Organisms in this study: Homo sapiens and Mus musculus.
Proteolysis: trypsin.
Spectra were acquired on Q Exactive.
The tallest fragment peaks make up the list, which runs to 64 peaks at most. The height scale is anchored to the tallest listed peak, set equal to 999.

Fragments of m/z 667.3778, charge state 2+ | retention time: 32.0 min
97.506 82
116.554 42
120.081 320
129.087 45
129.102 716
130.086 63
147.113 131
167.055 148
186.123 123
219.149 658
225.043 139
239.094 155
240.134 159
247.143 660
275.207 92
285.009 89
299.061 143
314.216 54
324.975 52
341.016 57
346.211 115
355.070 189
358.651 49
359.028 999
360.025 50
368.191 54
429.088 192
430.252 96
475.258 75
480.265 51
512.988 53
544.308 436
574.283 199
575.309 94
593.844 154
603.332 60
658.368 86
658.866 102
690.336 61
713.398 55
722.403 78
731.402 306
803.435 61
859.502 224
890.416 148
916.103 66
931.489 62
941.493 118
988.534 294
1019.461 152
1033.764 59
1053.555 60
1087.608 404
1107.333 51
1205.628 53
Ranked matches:
1) FVVEKAEQQKK	0.99
PTMs: none
Formula: C60H100N16O18
Error: +0.7 ppm
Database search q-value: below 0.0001
Neutral mass: 1332.741 Da
Stretches of unproven order: A6-E7
Fragment matches:
120.081	Imm-F
129.102	y1-H2O
130.086	y1-NH3
147.113	y1
219.149	a2
247.143	b2
275.207	y2
346.211	b3
430.252	y7++
475.258	b4
544.308	y9++
593.844	y10++
658.368	p-H2O++
658.866	p-NH3++
713.398	y6-H2O
731.402	y6
803.435	b7
859.502	y7
931.489	b8
988.534	y8
1087.608	y9